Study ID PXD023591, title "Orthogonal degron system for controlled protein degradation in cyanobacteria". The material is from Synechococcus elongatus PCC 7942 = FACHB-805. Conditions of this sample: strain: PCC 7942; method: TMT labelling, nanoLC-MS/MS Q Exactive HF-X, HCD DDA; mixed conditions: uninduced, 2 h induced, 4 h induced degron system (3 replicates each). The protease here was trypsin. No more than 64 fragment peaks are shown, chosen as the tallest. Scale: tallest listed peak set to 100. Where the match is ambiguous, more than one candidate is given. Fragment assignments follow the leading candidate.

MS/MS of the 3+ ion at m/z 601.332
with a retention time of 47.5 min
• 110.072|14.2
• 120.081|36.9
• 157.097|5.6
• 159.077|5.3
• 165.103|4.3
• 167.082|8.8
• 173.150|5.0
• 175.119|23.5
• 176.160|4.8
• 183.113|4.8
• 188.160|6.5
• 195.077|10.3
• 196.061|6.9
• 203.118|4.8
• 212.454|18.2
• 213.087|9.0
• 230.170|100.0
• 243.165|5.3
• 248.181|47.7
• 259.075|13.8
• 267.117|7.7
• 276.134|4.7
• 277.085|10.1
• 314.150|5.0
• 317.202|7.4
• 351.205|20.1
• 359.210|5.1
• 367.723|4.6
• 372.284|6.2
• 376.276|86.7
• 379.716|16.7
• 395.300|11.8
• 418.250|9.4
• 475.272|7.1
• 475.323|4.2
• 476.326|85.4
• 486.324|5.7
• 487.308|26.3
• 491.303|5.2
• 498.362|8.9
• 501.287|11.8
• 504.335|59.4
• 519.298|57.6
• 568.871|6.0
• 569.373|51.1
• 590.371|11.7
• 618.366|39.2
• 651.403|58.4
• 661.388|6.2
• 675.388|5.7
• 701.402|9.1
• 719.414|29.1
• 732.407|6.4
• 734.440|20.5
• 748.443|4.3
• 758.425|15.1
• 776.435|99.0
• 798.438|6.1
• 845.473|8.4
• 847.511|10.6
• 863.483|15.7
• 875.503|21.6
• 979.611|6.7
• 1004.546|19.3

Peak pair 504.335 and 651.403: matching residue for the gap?
The residue matching the gap of 147.068 is phenylalanine (F), residue mass 147.068.

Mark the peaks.
376.28 (y(1)+); 504.34 (y(2)+); 651.40 (y(3)+); 798.44 (y(4)+); 317.20 (b(1)+); 418.25 (b(2)+); 519.30 (b(3)+); 618.37 (b(4)+); 719.41 (b(5)+); 776.44 (b(6)+); 875.50 (b(7)+); 1004.55 (b(8)+); 486.32 (y(2)-H2O+); 487.31 (y(2)-NH3+); 734.44 (y(4)-CH4SO+); 863.48 (y(5)-CH4SO+); 501.29 (b(3)-H2O+); 701.40 (b(5)-H2O+); 758.43 (b(6)-H2O+); 491.30 (a(3)+); 590.37 (a(4)+); 748.44 (a(6)+); 847.51 (a(7)+); 157.10 (int. GV); 159.08 (int. TG); 259.08 (int. EM[Oxidation]-H2O); 276.13 (int. FQ); 277.09 (int. EM[Oxidation]); 120.08 (imm. F); 230.17 (tag ion)

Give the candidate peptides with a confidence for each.
[TMT6plex]-STTVTGVEM[Oxidation]FQK[TMT6plex] [99%]

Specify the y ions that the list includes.
y1, y2, y3 and y4.